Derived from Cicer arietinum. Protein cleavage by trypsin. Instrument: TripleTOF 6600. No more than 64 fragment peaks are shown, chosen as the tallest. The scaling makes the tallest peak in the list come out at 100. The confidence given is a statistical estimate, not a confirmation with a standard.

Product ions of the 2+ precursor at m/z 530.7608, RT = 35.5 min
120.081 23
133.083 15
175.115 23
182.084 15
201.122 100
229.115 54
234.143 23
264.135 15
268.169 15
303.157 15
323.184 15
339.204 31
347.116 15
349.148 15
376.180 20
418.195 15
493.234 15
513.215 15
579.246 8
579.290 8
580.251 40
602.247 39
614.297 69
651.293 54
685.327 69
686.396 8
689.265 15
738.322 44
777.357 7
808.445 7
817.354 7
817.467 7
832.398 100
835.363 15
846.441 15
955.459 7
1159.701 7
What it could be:
- DLFAEFYR, probability 85%
PTMs: none; Formula: C51H69N11O14; Share of listed intensity explained: 45%; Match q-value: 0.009; Measured neutral mass: 1059.507 Da
Ion assignments: imm. F 120.081 | a2 201.122 | b2 229.115 | b3 376.180 | y4 614.297 | y5 685.327 | y6 832.398